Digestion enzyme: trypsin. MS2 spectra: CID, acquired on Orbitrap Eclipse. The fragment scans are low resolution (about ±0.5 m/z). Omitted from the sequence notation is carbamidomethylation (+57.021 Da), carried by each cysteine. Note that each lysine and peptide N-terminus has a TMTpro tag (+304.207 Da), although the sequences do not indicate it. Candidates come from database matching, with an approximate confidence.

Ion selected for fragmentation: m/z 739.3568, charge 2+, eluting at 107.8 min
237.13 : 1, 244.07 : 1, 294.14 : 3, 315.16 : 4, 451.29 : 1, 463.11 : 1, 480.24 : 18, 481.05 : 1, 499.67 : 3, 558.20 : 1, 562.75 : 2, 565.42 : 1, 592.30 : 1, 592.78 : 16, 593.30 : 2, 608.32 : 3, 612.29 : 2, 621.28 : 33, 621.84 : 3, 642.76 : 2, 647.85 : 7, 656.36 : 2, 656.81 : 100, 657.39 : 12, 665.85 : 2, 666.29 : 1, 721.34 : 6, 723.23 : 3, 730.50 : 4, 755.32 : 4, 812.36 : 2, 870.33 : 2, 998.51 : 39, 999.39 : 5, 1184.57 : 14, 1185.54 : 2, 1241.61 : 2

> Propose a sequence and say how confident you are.
DSTFGWWGAF
Match probability: 0.99
Other candidates: none

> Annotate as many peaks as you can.
y2 237.13; y3 294.14; y4 480.24; y4 isotope 481.05; b3 608.32; y6 723.23; precursor-H2O^2 730.50; b4 755.32; b5 812.36; y7 870.33; b6 998.51; b6 isotope 999.39; b7 1184.57; b7 isotope 1185.54; b8 1241.61